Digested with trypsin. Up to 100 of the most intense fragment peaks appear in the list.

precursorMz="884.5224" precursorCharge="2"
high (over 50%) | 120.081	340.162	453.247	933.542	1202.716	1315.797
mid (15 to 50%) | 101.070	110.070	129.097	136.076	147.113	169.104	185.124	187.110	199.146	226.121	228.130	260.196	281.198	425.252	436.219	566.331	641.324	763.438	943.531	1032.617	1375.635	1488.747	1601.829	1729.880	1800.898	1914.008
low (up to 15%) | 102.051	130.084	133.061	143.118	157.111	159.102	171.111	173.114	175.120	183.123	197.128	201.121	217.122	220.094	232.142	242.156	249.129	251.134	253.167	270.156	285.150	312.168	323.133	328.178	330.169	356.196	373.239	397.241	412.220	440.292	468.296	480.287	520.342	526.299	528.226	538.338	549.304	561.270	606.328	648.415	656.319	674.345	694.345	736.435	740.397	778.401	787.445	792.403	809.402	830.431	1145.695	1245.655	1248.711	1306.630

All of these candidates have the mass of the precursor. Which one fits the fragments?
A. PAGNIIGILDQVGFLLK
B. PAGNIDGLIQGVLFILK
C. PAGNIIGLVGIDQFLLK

Answer: C

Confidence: 99%
Peak labels:
y1+	147.113
y2+	260.196
y4+	520.342
y5+	648.415
y6+	763.438
y8+	933.542
y9+	1032.617
y10+	1145.695
y11+	1202.716
y12+	1315.797
b3+	226.121
b4+	340.162
b5+	453.247
b6+	566.331
b8+	736.435
b13+	1248.711
y1-NH3+	130.084
b4-NH3+	323.133
b5-NH3+	436.219
b6-NH3+	549.304
b7-NH3+	606.328
a4+	312.168
a5+	425.252
a6+	538.338
internal AGNI	356.196
imm. Q	101.070
imm. F	120.081